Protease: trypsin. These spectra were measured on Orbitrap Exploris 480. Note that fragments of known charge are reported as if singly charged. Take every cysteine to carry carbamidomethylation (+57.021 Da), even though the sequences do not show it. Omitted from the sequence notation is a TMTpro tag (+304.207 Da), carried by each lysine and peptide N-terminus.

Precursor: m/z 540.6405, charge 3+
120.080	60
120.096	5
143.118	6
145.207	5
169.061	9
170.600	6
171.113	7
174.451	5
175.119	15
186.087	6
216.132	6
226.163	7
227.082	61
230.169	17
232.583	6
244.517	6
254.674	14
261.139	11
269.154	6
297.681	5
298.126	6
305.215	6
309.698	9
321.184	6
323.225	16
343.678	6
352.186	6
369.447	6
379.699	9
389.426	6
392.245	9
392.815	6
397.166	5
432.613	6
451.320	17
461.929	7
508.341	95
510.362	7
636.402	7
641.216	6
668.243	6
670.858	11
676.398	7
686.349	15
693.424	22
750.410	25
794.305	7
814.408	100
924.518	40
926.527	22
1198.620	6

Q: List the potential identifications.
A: SM[Oxidation]FAGLGQGK
Certainty: very strong, 99%

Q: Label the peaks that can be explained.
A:
120.08 immonium F
143.12 GL-CO internal
171.11 GL internal
186.09 GQ internal
226.16 y1++
254.67 y2++
305.22 whole tag
392.25 b1
451.32 y1
508.34 y2
636.40 y3
676.40 y4-NH3
686.35 b3
693.42 y4
750.41 b5-CH4SO
814.41 b5

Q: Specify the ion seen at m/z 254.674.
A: At m/z 254.674: y2++, corresponding to the last 2 residues (GK), charge 2+.

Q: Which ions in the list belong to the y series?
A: y1, y2, y3 and y4.

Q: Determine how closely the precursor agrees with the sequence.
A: The theoretical value, m/z 540.6405, yields a relative error of -0.1 ppm.

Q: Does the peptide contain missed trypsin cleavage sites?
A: Zero missed sites.